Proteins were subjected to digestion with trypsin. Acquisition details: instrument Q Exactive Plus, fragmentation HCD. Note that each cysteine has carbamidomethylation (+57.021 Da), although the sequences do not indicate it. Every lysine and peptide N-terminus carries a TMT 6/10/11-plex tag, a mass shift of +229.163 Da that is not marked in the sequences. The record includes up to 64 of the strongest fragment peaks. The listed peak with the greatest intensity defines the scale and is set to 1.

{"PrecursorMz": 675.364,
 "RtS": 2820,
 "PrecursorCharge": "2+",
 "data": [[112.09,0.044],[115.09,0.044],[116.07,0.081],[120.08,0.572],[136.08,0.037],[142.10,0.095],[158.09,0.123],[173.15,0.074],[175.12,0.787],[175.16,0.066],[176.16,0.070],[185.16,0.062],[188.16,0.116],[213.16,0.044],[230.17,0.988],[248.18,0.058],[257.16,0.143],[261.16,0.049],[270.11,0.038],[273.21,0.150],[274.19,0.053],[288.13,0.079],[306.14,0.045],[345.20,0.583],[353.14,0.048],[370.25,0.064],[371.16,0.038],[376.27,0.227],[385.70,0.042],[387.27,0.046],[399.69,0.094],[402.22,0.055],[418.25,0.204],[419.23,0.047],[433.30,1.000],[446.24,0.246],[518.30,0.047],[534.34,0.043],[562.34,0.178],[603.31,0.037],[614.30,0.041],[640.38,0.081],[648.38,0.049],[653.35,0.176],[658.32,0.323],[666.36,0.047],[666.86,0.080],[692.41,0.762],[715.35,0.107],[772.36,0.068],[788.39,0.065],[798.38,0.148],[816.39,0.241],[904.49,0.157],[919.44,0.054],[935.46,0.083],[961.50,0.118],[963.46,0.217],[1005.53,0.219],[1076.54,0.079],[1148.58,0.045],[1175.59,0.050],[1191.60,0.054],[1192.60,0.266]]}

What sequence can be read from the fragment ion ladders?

The precursor m/z of 675.364 at charge 2+ translates to a neutral mass of 1348.713 Da.

We read the y series from the C-terminus, starting from water plus a proton (19.018):
y1 175.12: +156.10 = R
y2 274.19: +99.07 = V
y3 387.27: +113.08 = L/I
y4 534.34: +147.07 = F
y6 692.41: +158.07 = tentatively A + S, or G + T, order unknown
y8 904.49: +212.08 = tentatively D + P, order unknown
y9 1005.53: +101.04 = T
How far from the last y ion to MH+? 344.19 = D with the terminal +229.16

b series, read from the N-terminus, starting from a proton (1.007):
b1 345.20: +344.19 = D with the terminal +229.16
b2 446.24: +101.04 = T
b4 658.32: +212.08 = tentatively D + P, order unknown
b5 715.35: +57.03 = G
b6 816.39: +101.04 = T
b7 963.46: +147.07 = F
b8 1076.54: +113.08 = L/I
From the end of the b ladder to the whole peptide (MH+, less water): 255.17 = tentatively R + V, order unknown

So far the sequence reads DT(212.08 Da)GTFLVR, with masses in place of the unread parts. Each L may be isoleucine.

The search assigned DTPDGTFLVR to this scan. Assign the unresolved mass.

PD accounts for the 212.08 gap (calc. 212.080).
Calculated mass 1348.719 Da; observed 1348.713 Da.

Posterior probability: 99%
Annotation:
mz,ion
112.09,imm(R-NH3)
120.08,imm(F)
158.09,y1-NH3
175.12,y1
185.16,internal-LV-CO
213.16,internal-LV
230.17,whole tag
257.16,y2-NH3
261.16,internal-FL
270.11,internal-PDG
274.19,y2
288.13,internal-GTF-H2O
306.14,internal-GTF
345.20,b1
370.25,y3-NH3
371.16,internal-TPDG
387.27,y3
418.25,a2
419.23,internal-GTFL
446.24,b2
534.34,y4
658.32,b4
666.36,precursor-H2O²⁺
692.41,y6
715.35,b5
788.39,a6
798.38,b6-H2O
816.39,b6
904.49,y8
935.46,a7
963.46,b7
1005.53,y9
1076.54,b8